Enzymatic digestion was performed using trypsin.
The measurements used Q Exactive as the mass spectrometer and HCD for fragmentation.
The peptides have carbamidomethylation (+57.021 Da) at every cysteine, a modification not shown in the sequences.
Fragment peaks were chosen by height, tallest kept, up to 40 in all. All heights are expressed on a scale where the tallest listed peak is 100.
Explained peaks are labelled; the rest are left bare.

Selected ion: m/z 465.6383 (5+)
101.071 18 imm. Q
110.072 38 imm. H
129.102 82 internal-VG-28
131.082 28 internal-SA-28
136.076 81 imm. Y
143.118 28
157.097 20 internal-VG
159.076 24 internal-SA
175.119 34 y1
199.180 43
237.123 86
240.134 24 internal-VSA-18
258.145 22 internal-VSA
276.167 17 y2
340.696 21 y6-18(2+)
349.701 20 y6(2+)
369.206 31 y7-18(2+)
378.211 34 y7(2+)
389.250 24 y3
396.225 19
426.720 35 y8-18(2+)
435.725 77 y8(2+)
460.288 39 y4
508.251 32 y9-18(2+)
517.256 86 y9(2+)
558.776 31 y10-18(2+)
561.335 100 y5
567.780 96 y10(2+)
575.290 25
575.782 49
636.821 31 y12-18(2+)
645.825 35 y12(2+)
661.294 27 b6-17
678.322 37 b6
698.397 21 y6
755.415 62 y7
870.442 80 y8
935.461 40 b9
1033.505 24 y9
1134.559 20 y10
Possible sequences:
- KYSQGNVSAVGVTYDGHTALTR (prob. 0.99)
Calculated monoisotopic mass: 2323.1557 Da
Explained intensity: 85%
Bond coverage: 13 of 21
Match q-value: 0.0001
Precursor neutral mass: 2323.155 Da
Order not shown by the fragments: K1-N6, V7-A9, G11-V12